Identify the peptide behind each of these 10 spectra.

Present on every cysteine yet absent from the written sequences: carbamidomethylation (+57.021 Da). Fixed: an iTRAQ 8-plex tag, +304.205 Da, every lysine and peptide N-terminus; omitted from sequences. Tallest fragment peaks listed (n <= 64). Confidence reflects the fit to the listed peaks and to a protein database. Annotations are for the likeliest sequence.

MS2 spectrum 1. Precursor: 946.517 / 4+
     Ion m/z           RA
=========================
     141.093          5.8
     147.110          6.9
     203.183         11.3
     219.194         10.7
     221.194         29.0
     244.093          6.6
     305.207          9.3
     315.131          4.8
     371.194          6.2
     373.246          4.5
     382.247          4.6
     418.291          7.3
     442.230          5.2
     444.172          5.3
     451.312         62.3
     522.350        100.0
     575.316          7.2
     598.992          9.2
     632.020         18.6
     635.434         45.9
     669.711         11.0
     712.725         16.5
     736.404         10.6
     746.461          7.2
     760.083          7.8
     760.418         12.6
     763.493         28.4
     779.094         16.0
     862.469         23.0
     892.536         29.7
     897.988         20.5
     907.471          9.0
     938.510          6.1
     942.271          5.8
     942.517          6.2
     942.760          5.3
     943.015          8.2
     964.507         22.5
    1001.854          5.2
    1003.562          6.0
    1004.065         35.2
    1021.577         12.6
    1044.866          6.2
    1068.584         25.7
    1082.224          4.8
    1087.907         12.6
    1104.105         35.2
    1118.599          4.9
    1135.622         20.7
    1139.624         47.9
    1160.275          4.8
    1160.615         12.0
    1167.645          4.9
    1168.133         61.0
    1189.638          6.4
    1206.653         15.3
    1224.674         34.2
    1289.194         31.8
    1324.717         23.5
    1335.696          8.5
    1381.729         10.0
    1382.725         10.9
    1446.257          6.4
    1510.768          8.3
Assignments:
244.09: internal NE
382.25: y4++
418.29: b1
442.23: internal EQLA
444.17: internal EANE
451.31: y1
522.35: y2
635.43: y3
746.46: y4-NH3
763.49: y4
862.47: b12++
892.54: y5
897.99: b13++
938.51: b14-H2O++
1003.56: y6-H2O
1004.07: b15++
1021.58: y6
1068.58: b16++
1104.11: b17++
1118.60: y7-NH3
1135.62: y7
1139.62: b18++
1168.13: b19++
1189.64: y8-NH3
1206.65: y8
1224.67: b20++
1289.19: b21++
1324.72: b22++
1335.70: y9
1381.73: b23++
1446.26: b24++
1510.77: b25++
Suggested sequence: LGGQGGSSDEVKAVIEAAGLEANEEQLAK [99%]
Chemical formula: C141[13C]21H272N43[15N]3O56 | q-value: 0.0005 | Residues whose order the peaks leave open: G2-K12, V14-I15

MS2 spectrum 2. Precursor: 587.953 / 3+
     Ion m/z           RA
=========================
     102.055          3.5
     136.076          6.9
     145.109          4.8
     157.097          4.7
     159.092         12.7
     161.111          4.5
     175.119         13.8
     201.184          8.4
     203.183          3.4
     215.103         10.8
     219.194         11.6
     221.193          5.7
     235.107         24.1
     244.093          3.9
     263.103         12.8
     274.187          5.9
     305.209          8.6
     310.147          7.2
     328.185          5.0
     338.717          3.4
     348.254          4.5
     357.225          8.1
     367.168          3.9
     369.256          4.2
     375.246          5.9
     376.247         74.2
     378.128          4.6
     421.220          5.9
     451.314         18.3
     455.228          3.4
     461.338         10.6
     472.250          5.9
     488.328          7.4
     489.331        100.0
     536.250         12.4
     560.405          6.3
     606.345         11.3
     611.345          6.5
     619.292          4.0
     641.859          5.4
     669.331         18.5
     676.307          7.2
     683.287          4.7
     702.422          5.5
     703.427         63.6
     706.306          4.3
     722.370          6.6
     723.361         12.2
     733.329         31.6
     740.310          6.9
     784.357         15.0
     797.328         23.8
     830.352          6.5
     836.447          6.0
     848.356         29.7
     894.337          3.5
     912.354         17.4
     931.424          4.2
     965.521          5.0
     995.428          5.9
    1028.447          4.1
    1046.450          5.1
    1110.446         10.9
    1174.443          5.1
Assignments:
175.12: y1
215.10: internal VD
235.11: internal DF-CO
263.10: internal DF
274.19: y2
328.19: internal LVD
348.25: a1
357.23: y3-CH4SO
376.25: b1
378.13: internal DFD
421.22: y3
461.34: a2
472.25: y4-CH4SO
489.33: b2
536.25: y4
560.41: a3
676.31: y6-CH4SO
683.29: y5
703.43: b4
733.33: y7-CH4SO
740.31: y6
797.33: y7
848.36: y8-CH4SO
894.34: y8-H2O
912.35: y8
965.52: b6
995.43: y9-CH4SO
1110.45: y10-CH4SO
1174.44: y10
Suggested sequence: ALVDFDGGM(ox)DM(ox)VR [99%]
Chemical formula: C67[13C]7H120N19[15N]O25S2 | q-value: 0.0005 | Residues whose order the peaks leave open: none

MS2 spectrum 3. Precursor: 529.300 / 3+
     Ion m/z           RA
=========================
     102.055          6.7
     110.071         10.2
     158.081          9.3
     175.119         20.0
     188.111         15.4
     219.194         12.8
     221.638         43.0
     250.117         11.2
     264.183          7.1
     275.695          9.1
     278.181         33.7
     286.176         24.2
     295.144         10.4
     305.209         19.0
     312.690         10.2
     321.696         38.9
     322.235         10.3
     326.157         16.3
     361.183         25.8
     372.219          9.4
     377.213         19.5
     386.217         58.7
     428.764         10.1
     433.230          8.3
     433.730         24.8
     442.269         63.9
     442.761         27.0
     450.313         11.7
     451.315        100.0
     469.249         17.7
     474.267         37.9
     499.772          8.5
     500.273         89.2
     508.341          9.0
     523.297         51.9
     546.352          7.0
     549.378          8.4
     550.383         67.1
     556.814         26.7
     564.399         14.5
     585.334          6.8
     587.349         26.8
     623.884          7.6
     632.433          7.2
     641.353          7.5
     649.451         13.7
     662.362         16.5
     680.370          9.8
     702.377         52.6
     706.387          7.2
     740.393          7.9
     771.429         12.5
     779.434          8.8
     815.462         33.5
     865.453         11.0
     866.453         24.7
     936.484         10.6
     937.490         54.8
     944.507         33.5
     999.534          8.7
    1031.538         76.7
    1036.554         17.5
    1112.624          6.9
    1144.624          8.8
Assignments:
102.06: imm(E)
110.07: imm(H)
175.12: y1
221.64: b1++
278.18: b2++
312.69: b3-H2O++
321.70: b3++
361.18: y3
377.21: b4-H2O++
386.22: b4++
442.27: b1
442.76: b5++
474.27: y4
500.27: b6++
523.30: p-H2O+++
556.81: b7++
587.35: y5
702.38: y6
706.39: b10++
771.43: b4
815.46: y7
944.51: y8
999.53: b6
1031.54: y9
1112.62: b7
1144.62: y10
Suggested sequence: HISELDLIADR [99%]
Chemical formula: C62[13C]7H116N19[15N]O22 | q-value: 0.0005 | Residues whose order the peaks leave open: A9-D10

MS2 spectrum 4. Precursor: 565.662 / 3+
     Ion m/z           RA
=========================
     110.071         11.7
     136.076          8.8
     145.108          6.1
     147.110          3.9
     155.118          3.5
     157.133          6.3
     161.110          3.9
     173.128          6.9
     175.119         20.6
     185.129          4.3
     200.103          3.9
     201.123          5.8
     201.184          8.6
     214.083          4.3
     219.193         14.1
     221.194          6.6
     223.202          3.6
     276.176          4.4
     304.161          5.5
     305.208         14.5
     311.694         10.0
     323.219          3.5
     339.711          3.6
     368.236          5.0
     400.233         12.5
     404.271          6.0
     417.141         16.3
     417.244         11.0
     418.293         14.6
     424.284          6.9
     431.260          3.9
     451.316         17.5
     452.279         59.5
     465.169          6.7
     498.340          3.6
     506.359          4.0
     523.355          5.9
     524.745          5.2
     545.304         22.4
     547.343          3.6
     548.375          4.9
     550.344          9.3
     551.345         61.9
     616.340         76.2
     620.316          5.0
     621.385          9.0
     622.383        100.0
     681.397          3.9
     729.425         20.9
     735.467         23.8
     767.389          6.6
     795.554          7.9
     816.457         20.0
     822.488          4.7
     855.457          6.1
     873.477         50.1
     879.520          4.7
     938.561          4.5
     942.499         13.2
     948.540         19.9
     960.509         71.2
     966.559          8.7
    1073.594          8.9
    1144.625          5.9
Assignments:
157.13: internal AL-CO
173.13: internal LS-CO
175.12: y1
185.13: internal AL
200.10: internal AQ
201.12: internal LS
304.16: y2
417.24: y3
424.28: a1
452.28: b1
523.36: a2
545.30: y4
551.35: b2
616.34: y5
622.38: b3
729.43: y6
735.47: b4
816.46: y7
855.46: y8-H2O
873.48: y8
879.52: b6
938.56: a7
942.50: y9-H2O
948.54: b7-H2O
960.51: y9
966.56: b7
1073.59: y10
1144.63: y11
Suggested sequence: FVALSGSIAQLER [99%]
Chemical formula: C69[13C]7H127N20[15N]O22 | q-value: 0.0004 | Residues whose order the peaks leave open: none

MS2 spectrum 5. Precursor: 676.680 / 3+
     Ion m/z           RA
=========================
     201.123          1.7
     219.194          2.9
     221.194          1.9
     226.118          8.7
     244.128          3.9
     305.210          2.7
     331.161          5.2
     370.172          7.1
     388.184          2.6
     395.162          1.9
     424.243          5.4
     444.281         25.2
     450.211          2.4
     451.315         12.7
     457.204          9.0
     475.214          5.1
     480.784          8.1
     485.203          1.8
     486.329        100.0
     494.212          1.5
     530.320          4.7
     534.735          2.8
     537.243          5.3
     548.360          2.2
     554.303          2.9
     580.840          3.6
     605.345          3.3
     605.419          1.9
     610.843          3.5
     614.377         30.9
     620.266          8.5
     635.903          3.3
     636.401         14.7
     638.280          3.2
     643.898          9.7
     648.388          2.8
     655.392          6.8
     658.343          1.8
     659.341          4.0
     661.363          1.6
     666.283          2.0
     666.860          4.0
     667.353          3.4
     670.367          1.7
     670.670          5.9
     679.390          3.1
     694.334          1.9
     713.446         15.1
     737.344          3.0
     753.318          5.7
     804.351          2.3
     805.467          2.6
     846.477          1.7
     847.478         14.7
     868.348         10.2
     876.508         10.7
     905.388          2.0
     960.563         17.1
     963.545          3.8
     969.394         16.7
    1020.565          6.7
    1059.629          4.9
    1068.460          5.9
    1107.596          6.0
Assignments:
305.21: whole tag
450.21: y4
485.20: y9++
534.74: y10++
537.24: y5
666.28: y6
670.67: p-H2O+++
679.39: b4
753.32: y7
804.35: y8-CH4SO
847.48: b6
868.35: y8
905.39: y9-CH4SO
960.56: b7
969.39: y9
1059.63: b8
1068.46: y10
Suggested sequence: LSSSPAIVTDSESGAM(ox)R [99%]
Chemical formula: C76[13C]7H142N23[15N]O32S | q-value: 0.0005 | Residues whose order the peaks leave open: L1-S4, P5-A6, G14-R17

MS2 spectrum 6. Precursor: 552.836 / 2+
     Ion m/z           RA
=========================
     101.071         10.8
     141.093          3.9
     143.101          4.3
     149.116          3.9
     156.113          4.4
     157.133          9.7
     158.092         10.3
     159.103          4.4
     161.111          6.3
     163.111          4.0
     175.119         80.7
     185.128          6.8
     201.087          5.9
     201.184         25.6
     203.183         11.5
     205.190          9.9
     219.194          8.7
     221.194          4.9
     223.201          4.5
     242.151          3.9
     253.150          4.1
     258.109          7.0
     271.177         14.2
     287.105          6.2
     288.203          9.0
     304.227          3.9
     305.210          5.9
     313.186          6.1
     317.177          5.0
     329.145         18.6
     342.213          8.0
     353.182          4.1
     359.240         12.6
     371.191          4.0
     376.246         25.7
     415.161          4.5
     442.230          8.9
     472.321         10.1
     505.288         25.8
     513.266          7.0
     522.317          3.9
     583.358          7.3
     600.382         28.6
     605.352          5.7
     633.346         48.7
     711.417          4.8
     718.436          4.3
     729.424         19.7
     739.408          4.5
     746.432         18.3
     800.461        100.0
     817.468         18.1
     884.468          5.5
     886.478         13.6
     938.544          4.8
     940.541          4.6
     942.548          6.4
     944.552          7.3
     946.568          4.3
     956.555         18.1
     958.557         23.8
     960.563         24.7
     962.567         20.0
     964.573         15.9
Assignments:
101.07: imm(Q)
157.13: internal LA-CO
158.09: y1-NH3
175.12: y1
185.13: internal LA
242.15: internal QL
258.11: internal EQ
271.18: y2-NH3
288.20: y2
305.21: whole tag
313.19: internal QLA
342.21: y3-NH3
353.18: internal EQL-H2O
359.24: y3
371.19: internal EQL
376.25: b1
442.23: internal EQLA
472.32: y4
505.29: b2
583.36: y5-NH3
600.38: y5
605.35: a3
633.35: b3
711.42: y6-H2O
718.44: a4
729.42: y6
746.43: b4
800.46: b5-NH3
817.47: b5
Suggested sequence: AEQLAIR [99%]
Chemical formula: C41[13C]7H85N14[15N]O14 | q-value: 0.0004 | Residues whose order the peaks leave open: none

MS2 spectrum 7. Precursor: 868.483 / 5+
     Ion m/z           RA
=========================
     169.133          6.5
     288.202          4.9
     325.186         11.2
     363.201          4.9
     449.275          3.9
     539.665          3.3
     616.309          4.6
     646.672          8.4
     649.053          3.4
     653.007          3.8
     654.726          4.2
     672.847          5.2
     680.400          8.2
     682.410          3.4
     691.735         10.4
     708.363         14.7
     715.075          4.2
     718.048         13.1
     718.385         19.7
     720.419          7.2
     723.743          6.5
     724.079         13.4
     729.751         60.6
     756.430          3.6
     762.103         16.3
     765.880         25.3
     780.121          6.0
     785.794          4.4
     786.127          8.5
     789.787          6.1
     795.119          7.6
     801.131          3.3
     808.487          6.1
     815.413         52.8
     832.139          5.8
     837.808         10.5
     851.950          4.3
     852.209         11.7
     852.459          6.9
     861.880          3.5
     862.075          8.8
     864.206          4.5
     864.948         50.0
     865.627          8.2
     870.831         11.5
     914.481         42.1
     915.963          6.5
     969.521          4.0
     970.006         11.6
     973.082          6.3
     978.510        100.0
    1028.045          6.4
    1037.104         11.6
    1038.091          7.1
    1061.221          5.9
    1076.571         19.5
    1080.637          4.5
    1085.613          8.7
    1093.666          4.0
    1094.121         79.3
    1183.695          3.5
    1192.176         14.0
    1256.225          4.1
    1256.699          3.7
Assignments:
325.19: internal PVQ
363.20: y3
449.28: b5++
616.31: y11++
649.05: b14+++
672.85: y12++
691.74: b15+++
708.36: y13++
718.05: y20+++
718.39: y20+++ isotope
729.75: b16+++
762.10: b17+++
765.88: y14++
795.12: b18+++
808.49: b11++
815.41: y15++
837.81: b19+++
864.95: y16++
870.83: b20+++
914.48: y17++
970.01: y18-NH3++
973.08: b14++
978.51: y18++
1028.05: y19++
1037.10: b15++
1076.57: y20++
1085.61: b16-NH3++
1094.12: b16++
1192.18: b18++
1256.23: b19++
Suggested sequence: IIQHTLEIIHLLTDQNPVQVVVDAIINSGPREDSTR [90%]
Chemical formula: C183[13C]7H317N54[15N]O60 | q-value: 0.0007 | Residues whose order the peaks leave open: I1-T5, L6-L11, L12-D14, I26-D33, S34-R36

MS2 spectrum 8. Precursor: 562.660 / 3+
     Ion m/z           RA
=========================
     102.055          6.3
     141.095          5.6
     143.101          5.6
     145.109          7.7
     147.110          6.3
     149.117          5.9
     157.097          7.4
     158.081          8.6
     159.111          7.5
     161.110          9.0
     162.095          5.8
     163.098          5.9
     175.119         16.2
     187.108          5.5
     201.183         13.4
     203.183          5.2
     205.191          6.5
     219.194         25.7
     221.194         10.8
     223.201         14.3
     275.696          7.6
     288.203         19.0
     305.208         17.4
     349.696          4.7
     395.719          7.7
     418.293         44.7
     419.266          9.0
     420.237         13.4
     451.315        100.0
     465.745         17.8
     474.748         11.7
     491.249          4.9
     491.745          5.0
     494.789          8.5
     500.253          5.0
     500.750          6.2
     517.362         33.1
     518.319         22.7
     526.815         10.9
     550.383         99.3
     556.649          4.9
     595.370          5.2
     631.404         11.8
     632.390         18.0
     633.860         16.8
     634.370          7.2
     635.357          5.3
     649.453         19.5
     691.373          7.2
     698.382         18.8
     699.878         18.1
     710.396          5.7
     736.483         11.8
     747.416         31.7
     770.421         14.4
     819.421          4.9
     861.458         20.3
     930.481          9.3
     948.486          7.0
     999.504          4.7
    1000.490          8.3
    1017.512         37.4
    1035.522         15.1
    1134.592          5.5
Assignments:
102.06: imm(E)
175.12: y1
288.20: y2
349.70: y6++
395.72: b4++
420.24: b1
494.79: b6++
526.82: y9++
556.65: p-H2O+++
633.86: y11++
635.36: b9++
691.37: b10-NH3++
698.38: y6
699.88: b10++
747.42: b11-H2O++
Suggested sequence: DVDRVVPPSEIR [90%]
Chemical formula: C66[13C]7H124N21[15N]O23 | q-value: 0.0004 | Residues whose order the peaks leave open: V2-D3, P7-S9

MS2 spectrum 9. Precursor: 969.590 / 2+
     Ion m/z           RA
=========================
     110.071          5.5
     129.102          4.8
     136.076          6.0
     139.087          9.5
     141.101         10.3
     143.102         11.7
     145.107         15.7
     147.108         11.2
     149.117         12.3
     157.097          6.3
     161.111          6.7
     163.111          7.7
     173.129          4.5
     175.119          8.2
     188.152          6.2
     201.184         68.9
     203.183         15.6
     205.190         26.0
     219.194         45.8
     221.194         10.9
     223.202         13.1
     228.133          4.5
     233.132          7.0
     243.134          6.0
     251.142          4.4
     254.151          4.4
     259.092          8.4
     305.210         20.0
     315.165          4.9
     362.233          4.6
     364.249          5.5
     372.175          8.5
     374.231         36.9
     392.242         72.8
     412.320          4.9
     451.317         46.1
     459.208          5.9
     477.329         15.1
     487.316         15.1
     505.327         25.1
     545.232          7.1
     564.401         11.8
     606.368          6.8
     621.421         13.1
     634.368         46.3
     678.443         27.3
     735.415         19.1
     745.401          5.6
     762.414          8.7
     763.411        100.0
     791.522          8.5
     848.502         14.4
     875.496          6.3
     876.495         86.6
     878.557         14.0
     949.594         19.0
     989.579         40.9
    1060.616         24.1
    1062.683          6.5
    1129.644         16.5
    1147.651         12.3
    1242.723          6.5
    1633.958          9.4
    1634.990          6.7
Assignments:
228.13: internal LGG
243.13: internal IE
259.09: internal EE
305.21: whole tag
315.17: internal SLGG
364.25: a1
372.18: internal IEE
392.24: b1
451.32: y1
477.33: a2
487.32: b2-H2O
505.33: b2
564.40: y2
621.42: y3
634.37: b3
678.44: y4
735.42: a4
745.40: b4-H2O
763.41: b4
791.52: y5
848.50: a5
876.50: b5
878.56: y6
949.59: y7
989.58: b6
1060.62: b7
1062.68: y8
1129.64: b8-H2O
1147.65: b8
1242.72: b9-H2O
Suggested sequence: SIEELLASLGGLK [99%]
Chemical formula: C73[13C]14H152N20[15N]2O26 | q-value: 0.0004 | Residues whose order the peaks leave open: none

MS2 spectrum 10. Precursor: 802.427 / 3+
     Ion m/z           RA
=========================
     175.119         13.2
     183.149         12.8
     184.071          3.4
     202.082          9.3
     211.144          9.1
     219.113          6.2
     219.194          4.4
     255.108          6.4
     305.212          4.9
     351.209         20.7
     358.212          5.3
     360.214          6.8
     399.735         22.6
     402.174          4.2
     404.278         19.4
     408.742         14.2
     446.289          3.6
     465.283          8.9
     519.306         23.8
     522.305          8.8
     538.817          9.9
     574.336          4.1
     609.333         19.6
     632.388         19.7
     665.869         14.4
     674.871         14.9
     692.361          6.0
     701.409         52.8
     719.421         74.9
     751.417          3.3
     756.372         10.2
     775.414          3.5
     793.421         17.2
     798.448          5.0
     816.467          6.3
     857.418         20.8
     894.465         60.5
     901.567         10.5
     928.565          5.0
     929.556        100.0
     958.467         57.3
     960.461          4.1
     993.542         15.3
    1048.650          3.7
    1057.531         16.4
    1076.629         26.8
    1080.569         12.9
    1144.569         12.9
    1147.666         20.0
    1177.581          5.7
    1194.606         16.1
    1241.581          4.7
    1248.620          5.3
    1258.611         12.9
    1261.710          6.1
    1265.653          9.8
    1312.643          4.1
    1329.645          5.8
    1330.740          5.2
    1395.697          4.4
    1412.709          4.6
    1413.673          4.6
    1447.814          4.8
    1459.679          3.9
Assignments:
175.12: y1
183.15: internal PI-CO
184.07: internal NS-H2O
202.08: internal NS
211.14: internal PI
219.11: internal FA
305.21: whole tag
358.21: internal PIF
404.28: b1
519.31: b2
522.31: y4
609.33: y5
632.39: b3
701.41: b4-H2O
719.42: b4
756.37: y6
793.42: y7-CH4SO
816.47: b5
857.42: y7
894.47: y8-CH4SO
901.57: a6
929.56: b6
958.47: y8
993.54: y9-CH4SO
1057.53: y9
1076.63: b7
1080.57: y10-CH4SO
1144.57: y10
1147.67: b8
1194.61: y11-CH4SO
1241.58: y11-NH3
1258.61: y11
1261.71: b9
1265.65: y12-CH4SO
1329.65: y12
1330.74: b10-H2O
1412.71: y13-CH4SO
1447.81: b11
1459.68: y13-NH3
Suggested sequence: VDLSPIFANSVTTM(ox)SSFLR [99%]
Chemical formula: C100[13C]7H173N26[15N]O33S | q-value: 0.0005 | Residues whose order the peaks leave open: S16-L18

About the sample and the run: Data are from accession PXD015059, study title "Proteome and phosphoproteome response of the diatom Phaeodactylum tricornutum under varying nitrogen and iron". The sample under study is from Phaeodactylum tricornutum. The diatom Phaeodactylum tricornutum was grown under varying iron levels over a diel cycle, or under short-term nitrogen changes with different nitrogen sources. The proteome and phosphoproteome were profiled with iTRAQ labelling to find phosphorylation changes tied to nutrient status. Proteolysis: trypsin. The instrument in this experiment was LTQ Orbitrap Velos.